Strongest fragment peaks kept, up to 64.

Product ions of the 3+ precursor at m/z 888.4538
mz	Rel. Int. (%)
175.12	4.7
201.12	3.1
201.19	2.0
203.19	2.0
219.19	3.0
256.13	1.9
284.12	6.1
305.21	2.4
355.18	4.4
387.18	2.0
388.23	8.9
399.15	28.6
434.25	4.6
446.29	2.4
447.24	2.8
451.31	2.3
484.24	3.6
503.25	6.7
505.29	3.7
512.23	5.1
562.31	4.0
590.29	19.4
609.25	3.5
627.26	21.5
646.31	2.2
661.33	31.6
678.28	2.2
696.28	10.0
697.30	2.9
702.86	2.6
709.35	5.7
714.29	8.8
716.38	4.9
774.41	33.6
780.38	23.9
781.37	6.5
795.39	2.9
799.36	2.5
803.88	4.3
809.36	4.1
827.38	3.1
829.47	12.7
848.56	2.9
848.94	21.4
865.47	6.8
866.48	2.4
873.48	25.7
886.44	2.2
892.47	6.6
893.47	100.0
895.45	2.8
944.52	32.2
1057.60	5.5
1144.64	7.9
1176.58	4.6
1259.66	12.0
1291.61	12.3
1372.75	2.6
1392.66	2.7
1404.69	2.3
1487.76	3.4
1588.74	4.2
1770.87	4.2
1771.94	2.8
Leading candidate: (itraq8)-EAGM(ox)ALPGEDIDSLAVLASDNVR
Confidence in the match: very strong, 99%
Modifications: an iTRAQ 8-plex tag on the N-terminus and oxidation on M4 | Chemical formula: C105[13C]7H187N30[15N]O41S | Cleavages seen: 19 of 22 | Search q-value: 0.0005 | Observed mass: 2662.340 Da
Peak labels:
y(1) 175.12
internal SL 201.12
internal PGE 284.12
whole tag 305.21
y(3) 388.23
internal PGED 399.15
b(1) 434.25
y(4) 503.25
b(2) 505.29
internal PGEDI 512.23
b(3) 562.31
y(5) 590.29
internal PGEDID 627.26
y(6) 661.33
b(4) 709.35
y(7) 774.41
b(5) 780.38
b(6)-CH4SO 829.47
a(6) 865.47
y(8) 873.48
b(6) 893.47
y(9) 944.52
y(10) 1057.60
y(11) 1144.64
b(9) 1176.58
y(12) 1259.66
b(10) 1291.61
y(13) 1372.75
b(11) 1404.69
y(14) 1487.76
b(13)-H2O 1588.74
y(17) 1770.87

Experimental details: Taxon: Phaeodactylum tricornutum. Experimental condition: material: cells. The proteins had been digested by trypsin. Run on LTQ Orbitrap Velos.